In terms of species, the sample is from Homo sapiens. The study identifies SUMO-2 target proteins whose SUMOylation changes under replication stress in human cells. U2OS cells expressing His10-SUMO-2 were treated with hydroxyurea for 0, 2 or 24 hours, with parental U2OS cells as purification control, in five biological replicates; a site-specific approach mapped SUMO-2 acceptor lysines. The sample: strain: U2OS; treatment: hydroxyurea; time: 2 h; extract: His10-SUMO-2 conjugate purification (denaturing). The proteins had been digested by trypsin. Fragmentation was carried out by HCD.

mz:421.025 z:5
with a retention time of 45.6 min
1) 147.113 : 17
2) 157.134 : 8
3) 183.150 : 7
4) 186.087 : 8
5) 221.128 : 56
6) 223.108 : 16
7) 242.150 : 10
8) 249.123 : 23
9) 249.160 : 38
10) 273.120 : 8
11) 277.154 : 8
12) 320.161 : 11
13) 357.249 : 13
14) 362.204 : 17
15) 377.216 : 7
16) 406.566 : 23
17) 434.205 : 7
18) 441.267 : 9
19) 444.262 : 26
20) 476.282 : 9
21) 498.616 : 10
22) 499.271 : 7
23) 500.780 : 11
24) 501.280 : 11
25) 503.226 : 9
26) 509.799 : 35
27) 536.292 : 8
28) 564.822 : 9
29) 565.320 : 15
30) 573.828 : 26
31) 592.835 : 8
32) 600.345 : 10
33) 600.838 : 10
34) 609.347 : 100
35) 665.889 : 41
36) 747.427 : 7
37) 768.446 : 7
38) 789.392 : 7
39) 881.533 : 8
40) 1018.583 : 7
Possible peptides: {"TFANSSYLAQHIRIHSGAK": 0.99}
Modifications: none | Matched intensity: 82% | Cleavages seen: 12 of 18 | Protein match: Zinc finger protein 384 (ZNF384, Q8TF68) | Observed mass: 2100.089 Da
Fragment annotation: y1 (147.113) | y4 (362.204) | y7 (768.446) | y8 (881.533) | y8^2 (441.267) | y9 (1018.583) | y9^2 (509.799) | y10^2 (573.828) | y11^2 (609.347) | y11^3 (406.566) | y12^2 (665.889) | y12^3 (444.262) | y13^2 (747.427) | y13^3 (498.616) | b2 (249.123) | b3 (320.161) | b4 (434.205) | y10-18^2 (564.822) | y10-17^2 (565.320) | y11-18^2 (600.345) | y11-17^2 (600.838) | b5-18 (503.226) | a2 (221.128) | internal AN (186.087) | internal YL-28 (249.160) | internal ANS (273.120) | internal YL (277.154)